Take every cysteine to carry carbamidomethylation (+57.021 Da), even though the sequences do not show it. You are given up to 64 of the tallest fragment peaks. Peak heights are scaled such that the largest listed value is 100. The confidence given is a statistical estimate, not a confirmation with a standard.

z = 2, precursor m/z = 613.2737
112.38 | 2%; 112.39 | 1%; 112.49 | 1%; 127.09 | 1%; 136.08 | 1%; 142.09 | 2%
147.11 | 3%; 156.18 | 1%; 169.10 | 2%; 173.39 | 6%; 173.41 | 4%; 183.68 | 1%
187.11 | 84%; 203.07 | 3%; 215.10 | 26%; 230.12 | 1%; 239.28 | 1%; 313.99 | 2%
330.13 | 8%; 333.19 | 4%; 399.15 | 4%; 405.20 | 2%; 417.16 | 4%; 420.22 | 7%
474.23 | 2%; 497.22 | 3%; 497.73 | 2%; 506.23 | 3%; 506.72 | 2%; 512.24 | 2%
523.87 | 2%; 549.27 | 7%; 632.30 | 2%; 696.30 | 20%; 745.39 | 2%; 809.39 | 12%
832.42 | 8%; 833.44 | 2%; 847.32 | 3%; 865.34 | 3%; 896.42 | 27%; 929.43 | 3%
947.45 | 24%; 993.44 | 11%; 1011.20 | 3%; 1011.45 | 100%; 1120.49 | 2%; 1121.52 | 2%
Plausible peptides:
1. DVDSLM[+15.9949]ESWK (99%)
Modified residues: oxidation on M6
Chemical formula: C52H80N12O20S
Monoisotopic mass: 1224.5333 Da
Precursor error: -0.3 ppm
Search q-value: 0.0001
Order taken from the database: D1-V2
What each peak is:
y1: 147.11
a2: 187.11
int DS: 203.07
b2: 215.10
b3: 330.13
y2: 333.19
b4-H2O: 399.15
y6^2+: 405.20
b4: 417.16
y3: 420.22
y8-CH4SO^2+: 474.23
y8-H2O^2+: 497.22
y8^2+: 506.23
y4: 549.27
y5-CH4SO: 632.30
y5: 696.30
y6-CH4SO: 745.39
y6: 809.39
y7-CH4SO: 832.42
y7: 896.42
y8-CH4SO: 947.45
y8-H2O: 993.44
y8: 1011.45

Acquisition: Material from Ferrimicrobium acidiphilum DSM 19497 was analysed. The sample: run type: fraction series; strain: DSM 19497; material: cells; fraction: basic reverse phase fraction 05. Enzyme: trypsin. The fragmentation method was HCD, and the measurements were made on Orbitrap Fusion.